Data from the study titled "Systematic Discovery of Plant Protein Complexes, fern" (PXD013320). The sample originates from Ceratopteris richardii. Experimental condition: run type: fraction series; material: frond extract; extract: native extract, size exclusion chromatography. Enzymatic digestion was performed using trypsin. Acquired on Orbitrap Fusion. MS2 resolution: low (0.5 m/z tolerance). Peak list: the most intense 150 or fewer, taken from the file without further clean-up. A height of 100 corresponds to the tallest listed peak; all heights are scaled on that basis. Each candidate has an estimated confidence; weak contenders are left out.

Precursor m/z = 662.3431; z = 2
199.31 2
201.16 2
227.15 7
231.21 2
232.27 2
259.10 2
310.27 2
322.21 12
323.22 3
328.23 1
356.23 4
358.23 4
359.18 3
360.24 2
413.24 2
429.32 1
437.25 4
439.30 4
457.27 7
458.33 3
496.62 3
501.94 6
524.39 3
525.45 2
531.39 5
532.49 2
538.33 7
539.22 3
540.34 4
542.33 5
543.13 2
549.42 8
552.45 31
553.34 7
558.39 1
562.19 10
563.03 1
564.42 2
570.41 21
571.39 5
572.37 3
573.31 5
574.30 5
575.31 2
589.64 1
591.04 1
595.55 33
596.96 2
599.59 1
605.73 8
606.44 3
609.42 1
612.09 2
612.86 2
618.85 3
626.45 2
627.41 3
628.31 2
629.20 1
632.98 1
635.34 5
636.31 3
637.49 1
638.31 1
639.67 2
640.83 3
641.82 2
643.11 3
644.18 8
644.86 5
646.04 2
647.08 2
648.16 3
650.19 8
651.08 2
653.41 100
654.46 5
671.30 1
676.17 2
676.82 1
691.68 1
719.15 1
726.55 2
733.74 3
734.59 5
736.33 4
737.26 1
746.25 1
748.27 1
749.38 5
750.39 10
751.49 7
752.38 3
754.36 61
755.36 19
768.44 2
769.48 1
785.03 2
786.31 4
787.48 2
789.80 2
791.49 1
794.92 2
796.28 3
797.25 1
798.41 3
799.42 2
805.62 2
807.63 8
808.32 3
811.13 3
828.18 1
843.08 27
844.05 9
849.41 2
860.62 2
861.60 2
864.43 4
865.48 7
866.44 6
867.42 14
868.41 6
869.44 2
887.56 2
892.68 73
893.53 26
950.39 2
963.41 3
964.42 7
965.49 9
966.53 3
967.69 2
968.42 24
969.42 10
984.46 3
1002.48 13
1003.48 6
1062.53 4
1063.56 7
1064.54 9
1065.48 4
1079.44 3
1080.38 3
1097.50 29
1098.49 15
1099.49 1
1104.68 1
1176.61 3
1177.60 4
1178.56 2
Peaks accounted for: 227.15 (b2), 322.21 (y2), 356.23 (b3), 437.25 (y3), 439.30 (b4-H2O), 457.27 (b4), 538.33 (y4), 539.22 (y4 13C), 552.45 (b5-H2O), 553.34 (b5-H2O 13C), 570.41 (b5), 571.39 (b5 13C), 635.34 (y5-H2O), 736.33 (y6-H2O), 737.26 (y6-H2O 13C), 754.36 (y6), 755.36 (y6 13C), 849.41 (y7-H2O), 867.42 (y7), 868.41 (y7 13C), 887.56 (b8), 968.42 (y8), 969.42 (y8 13C), 984.46 (b9-H2O), 1002.48 (b9), 1003.48 (b9 13C), 1097.50 (y9), 1098.49 (y9 13C)
Putative peptide: LLETLTDTDFR
Estimated confidence: very strong
Close rivals: none in contention
Mods: none
Chemical formula: C58H94N14O21
Theoretical neutral mass: 1322.6718 Da
Mass error: -0.1 ppm
Matched intensity: 34%
Source protein: NADP-dependent oxidoreductase domain-containing protein (KP509_09G086100, A0A8T2U229)
Protein positions: 219-229
Observed mass: 1322.672 Da
Stretches of unproven order: T6-D7, F10-R11